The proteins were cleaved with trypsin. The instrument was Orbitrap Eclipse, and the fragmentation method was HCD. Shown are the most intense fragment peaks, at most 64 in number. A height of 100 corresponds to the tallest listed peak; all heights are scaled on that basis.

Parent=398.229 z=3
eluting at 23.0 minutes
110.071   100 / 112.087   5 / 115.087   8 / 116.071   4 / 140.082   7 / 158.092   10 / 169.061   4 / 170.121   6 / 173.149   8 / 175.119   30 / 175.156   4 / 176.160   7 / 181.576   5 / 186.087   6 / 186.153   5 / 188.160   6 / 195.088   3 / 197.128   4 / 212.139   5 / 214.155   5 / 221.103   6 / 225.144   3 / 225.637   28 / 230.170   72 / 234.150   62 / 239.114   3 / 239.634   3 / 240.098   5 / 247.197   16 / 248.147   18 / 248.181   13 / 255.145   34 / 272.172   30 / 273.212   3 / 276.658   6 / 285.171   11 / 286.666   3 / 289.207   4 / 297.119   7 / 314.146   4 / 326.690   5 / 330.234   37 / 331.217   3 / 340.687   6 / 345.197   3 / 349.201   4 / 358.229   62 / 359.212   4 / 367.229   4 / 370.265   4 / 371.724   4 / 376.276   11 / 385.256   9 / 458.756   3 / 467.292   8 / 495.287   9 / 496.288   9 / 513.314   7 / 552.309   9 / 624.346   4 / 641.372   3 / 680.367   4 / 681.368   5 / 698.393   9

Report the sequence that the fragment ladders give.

The precursor has m/z 398.229 and charge 3+, which gives a neutral mass of 1191.665 Da.

y ions: C-terminus first, starting mass water plus a proton (19.018):
y1 175.119: +156.101 = R
y2 272.172: +97.053 = P
y3 385.256: +113.084 = L/I
y4 513.314: +128.058 = Q
y5 641.372: +128.058 = Q
y6 698.393: +57.021 = G
From the last y ion to the intact peptide (MH+): 494.28 = possibly H + Q, after taking off the terminal +229.16

We read the b series from the N-terminus, starting from a proton (1.007):
b1 358.229: +357.222 = Q with the terminal +229.16
b2 495.287: +137.058 = H
b3 552.309: +57.022 = G
b4 680.367: +128.058 = Q

This spectrum was matched to (tmt)-QHGQQLPR, which has a computed mass of 1191.668 Da. Caveat: nothing in these steps tells L from I.

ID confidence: 99%
Marked peaks: 110.071 imm(H) | 230.170 cleaved tag | 358.229 b1 | 330.234 a1 | 255.145 y2-17 | 272.172 y2 | 175.119 y1 | 248.147 b2^2 | 158.092 y1-17 | 385.256 y3 | 552.309 b3 | 698.393 y6 | 496.288 y4-17 | 495.287 b2 | 467.292 a2 | 513.314 y4 | 340.687 b4^2 | 276.658 b3^2 | 186.087 internal GQ | 681.368 y6-17 | 112.087 imm(R-17) | 314.146 internal GQQ | 680.367 b4 | 624.346 y5-17 | 239.634 b2-17^2 | 195.088 internal HG | 641.372 y5